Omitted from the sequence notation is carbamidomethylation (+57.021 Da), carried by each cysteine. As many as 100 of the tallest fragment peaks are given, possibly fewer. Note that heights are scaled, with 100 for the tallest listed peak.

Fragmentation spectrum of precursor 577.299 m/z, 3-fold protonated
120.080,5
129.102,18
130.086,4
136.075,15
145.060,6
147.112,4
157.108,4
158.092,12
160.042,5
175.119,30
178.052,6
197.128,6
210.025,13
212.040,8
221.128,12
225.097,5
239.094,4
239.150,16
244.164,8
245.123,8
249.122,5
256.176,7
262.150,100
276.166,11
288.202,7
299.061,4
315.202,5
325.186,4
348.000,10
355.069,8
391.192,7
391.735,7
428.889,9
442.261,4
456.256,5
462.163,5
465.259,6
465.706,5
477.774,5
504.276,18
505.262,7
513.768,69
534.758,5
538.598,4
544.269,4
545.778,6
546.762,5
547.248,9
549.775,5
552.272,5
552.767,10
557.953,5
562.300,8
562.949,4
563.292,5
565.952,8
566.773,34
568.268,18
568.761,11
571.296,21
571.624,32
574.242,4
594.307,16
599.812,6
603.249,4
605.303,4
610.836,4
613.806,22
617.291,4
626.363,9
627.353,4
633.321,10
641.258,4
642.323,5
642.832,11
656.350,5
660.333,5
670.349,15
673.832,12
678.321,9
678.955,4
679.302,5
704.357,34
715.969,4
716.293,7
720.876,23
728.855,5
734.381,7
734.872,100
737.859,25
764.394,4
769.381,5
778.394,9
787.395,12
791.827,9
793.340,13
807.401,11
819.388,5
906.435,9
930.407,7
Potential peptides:
- VRQLEREN(deam)AELESR [very high]
Calculated monoisotopic mass: 1728.8755 Da
Source protein: Keratin, type I cuticular Ha6 (KRT36, O76013)
Position in protein: 111-124
Observed mass: 1728.875 Da
Order not shown by the fragments: V1-R2
Peak annotations:
120.080 b2-NH3++
157.108 y1-H2O
158.092 y1-NH3
175.119 y1
239.150 b2-NH3
245.123 y2-NH3
256.176 b2
262.150 y2
391.192 y3
391.735 b6++
456.256 b7++
465.706 y8-H2O++
504.276 y4
505.262 b8-NH3++
513.768 b8++
552.767 y9++
571.296 precursor-H2O+++
571.624 precursor-NH3+++
605.303 b10-NH3++
613.806 b10++
617.291 y10++
626.363 b5
633.321 y5
670.349 b11++
673.832 y11++
704.357 y6
728.855 y12-H2O++
734.872 b12++
737.859 y12++
769.381 b13-H2O++
778.394 b13++
807.401 y13-NH3++
819.388 y7
930.407 y8-H2O

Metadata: The study's record names Homo sapiens and Mus musculus. Proteins were digested with trypsin. Acquisition was done on Q Exactive.